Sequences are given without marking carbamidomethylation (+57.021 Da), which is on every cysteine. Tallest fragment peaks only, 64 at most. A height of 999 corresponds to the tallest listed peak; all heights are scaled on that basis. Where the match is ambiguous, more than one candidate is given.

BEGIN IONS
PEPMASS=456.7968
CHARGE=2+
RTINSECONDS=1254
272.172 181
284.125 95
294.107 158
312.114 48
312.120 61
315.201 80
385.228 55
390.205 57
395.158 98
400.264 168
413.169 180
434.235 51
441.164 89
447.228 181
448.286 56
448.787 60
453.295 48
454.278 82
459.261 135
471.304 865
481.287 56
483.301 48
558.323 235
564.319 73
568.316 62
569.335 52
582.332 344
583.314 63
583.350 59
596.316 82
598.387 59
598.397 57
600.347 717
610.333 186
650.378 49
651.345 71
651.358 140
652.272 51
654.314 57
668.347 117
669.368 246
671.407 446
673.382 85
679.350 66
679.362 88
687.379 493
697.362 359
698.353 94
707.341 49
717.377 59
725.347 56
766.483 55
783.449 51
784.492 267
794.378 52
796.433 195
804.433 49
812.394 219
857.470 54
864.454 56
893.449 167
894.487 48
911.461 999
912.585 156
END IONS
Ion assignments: 315.201 [y3] | 459.261 [y5] | 558.323 [y6] | 671.407 [y7] | 784.492 [y8] | 598.397 [b6] | 766.483 [b8] | 448.286 [prec-NH3++] | 912.585 [prec] | 448.787 [prec-NH3++ M+1]
Top hit: KLIVGSPAK
Match probability: 0.90
Modifications: none
Chemical formula: C42H77N11O11
Monoisotopic mass: 911.5804 Da
Share of listed intensity explained: 16%
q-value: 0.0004
Precursor neutral mass: 911.579 Da

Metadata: Organism: Chryseobacterium nematophagum. Sample conditions: material: culture supernatant (secreted proteins); time: overnight culture; extract: TCA precipitation. Cleavage enzyme: trypsin. Which instrument? timsTOF HT.